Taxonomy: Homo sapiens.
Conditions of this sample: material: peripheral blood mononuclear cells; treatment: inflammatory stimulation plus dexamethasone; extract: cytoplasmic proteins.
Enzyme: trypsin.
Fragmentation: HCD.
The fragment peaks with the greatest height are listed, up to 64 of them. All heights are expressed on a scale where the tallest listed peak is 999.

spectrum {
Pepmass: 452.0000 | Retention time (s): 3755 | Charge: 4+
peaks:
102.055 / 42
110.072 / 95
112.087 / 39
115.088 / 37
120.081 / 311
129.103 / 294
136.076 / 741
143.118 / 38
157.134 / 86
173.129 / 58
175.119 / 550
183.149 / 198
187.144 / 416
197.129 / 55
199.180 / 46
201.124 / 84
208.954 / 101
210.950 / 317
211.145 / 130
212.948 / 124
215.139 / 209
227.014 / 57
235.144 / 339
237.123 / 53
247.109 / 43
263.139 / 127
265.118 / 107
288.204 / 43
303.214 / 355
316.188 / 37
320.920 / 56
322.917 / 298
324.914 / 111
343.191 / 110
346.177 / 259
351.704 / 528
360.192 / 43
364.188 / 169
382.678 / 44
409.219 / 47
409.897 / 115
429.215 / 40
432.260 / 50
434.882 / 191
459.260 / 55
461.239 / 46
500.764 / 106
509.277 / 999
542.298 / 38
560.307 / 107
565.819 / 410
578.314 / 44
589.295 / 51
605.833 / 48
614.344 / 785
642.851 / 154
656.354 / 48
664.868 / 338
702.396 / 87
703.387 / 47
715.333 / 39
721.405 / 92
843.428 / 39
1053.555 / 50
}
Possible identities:
#1 VYTITPLLSDNREKR	strong
Mass error: -7.4 ppm; Intensity explained: 74%; Bond coverage: 11 of 14; Protein: Beta-arrestin-2 (ARRB2, P32121); Location: 272-286; Residues whose order the peaks leave open: V1-Y2, L8-S9, N11-R12
Identified fragments:
* 102.055 = E immonium
* 112.087 = R-NH3 immonium
* 136.076 = Y immonium
* 173.129 = int. LS-CO
* 175.119 = y1
* 183.149 = int. PL-CO
* 187.144 = int. TI-CO
* 197.129 = int. TI-H2O
* 201.124 = int. LS
* 211.145 = int. PL
* 215.139 = int. TI
* 235.144 = a2
* 237.123 = int. YT-CO
* 247.109 = int. YT-H2O
* 263.139 = b2
* 265.118 = int. YT
* 303.214 = y2
* 316.188 = int. TIT
* 343.191 = y5-NH3++
* 346.177 = b3-H2O
* 351.704 = y5++
* 364.188 = b3
* 409.219 = y6++
* 409.897 = y10+++
* 432.260 = y3
* 459.260 = b4-H2O
* 500.764 = y8-NH3++
* 509.277 = y8++
* 560.307 = b5-H2O
* 565.819 = y9++
* 578.314 = b5
* 605.833 = y10-NH3++
* 614.344 = y10++
* 656.354 = y11-NH3++
* 664.868 = y11++
* 702.396 = y5
* 721.405 = y12++